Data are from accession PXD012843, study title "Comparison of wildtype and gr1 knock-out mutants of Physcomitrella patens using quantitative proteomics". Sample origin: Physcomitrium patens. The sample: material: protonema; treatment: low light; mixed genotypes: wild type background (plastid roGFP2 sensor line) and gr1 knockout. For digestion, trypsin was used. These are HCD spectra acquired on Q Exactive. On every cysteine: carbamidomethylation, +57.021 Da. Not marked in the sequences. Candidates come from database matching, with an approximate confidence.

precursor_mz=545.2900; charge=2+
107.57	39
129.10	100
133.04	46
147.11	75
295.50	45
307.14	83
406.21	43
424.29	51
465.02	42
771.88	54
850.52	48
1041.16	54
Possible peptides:
#1 KDQAQIVCK (prob. 0.90)
Modified residues: only the fixed ones
Chemical formula: C45H80N14O15S
Calculated mass: 1088.5648 Da
Precursor mass error: +0.6 ppm
Matched intensity: 51%
Bonds covered: 3 of 8
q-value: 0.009
Residues whose order the peaks leave open: K1-I6
Labelled peaks: [(129.10, "y1-18"), (133.04, "Imm-C(cam)"), (147.11, "y1"), (307.14, "y2"), (406.21, "y3")]